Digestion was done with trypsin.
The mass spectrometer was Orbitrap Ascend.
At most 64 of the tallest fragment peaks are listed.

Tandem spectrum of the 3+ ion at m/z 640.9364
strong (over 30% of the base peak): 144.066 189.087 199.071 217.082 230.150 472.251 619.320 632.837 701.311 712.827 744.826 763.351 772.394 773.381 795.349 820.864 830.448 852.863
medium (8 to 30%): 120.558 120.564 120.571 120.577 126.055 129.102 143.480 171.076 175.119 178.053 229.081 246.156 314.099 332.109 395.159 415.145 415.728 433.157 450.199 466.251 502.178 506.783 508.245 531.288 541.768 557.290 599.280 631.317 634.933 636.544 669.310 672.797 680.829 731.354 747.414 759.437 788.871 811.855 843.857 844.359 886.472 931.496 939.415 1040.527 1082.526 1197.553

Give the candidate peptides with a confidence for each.
DTDTSGM[Oxidation]DSTM[Oxidation]KFPAER
Conf.: 0.99

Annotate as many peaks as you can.
y15^2+: 852.863
a2: 189.087
y13^2+: 744.826
y4: 472.251
y14^2+: 795.349
y12^2+: 701.311
y15-64^2+: 820.864
b2-18: 199.071
y13-64^2+: 712.827
y7-64: 830.448
b2: 217.082
y14-64^2+: 763.351
y5: 619.320
y12-64^2+: 669.310
b3-18: 314.099
y1: 175.119
prec-18^3+: 634.933
y8-64: 931.496
y15-18^2+ M+1: 844.359
b4: 433.157
y15-18^2+: 843.857
y11^2+: 672.797
y6: 747.414
b3: 332.109
y10^2+: 599.280
b4-18: 415.145
y10: 1197.553
y9: 1082.526
y9^2+: 541.768
b5-18: 502.178

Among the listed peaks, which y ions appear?
y1, y4, y5, y6, y9, y10, y11, y12, y13, y14 and y15.

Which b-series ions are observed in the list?
b2, b3 and b4.

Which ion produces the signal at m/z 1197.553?
The peak at m/z 1197.553 is the ion y10, which here means the last 10 residues (DSTMKFPAER), charge 1+.